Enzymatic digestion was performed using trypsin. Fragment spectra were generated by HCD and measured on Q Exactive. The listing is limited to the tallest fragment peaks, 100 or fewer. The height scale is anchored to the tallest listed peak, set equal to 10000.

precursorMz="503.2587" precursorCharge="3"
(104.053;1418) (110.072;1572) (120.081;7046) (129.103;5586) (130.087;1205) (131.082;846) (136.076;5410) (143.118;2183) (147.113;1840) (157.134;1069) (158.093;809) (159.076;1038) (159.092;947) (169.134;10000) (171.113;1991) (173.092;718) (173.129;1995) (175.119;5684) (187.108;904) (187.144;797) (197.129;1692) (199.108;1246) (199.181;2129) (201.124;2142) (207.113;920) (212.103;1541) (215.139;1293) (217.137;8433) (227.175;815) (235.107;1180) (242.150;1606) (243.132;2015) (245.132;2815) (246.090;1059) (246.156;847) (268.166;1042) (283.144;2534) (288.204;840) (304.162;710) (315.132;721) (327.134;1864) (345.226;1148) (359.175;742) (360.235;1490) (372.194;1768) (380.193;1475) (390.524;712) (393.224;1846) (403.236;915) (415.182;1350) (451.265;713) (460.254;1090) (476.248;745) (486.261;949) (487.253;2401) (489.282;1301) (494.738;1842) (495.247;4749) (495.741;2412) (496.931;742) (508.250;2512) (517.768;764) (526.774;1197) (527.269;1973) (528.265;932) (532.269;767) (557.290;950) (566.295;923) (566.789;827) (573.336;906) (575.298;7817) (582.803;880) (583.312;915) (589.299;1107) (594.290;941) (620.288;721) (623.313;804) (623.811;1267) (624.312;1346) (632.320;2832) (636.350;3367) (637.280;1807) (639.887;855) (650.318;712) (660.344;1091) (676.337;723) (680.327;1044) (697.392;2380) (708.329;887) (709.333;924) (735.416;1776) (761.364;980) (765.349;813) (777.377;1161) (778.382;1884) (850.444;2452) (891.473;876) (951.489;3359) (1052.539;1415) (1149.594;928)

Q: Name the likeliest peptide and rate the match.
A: LMNPTTDVFEK[Carbamidomethyl]R (confidence 0.90)

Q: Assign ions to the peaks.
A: 217.137 is a2, 575.298 is y9^2, 120.081 is immonium F, 175.119 is y1, 636.350 is y4, 951.489 is y7, 632.320 is y10^2, 245.132 is b2, 850.444 is y6, 735.416 is y5, 360.235 is y2, 104.053 is immonium M, 1052.539 is y8, 415.182 is internal PTTD, 624.312 is y10-NH3^2+i, 489.282 is y3, 623.811 is y10-NH3^2, 526.774 is y8^2, 1149.594 is y9, 566.295 is y9-H2O^2, 566.789 is y9-NH3^2, 158.093 is y1-NH3, 623.313 is y10-H2O^2, 517.768 is y8-H2O^2, 476.248 is y7^2, 359.175 is b3

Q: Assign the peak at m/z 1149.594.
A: Identity of m/z 1149.594: y9 - the last 9 residues (PTTDVFEKR), charge 1+.

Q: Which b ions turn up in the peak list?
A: b2 and b3.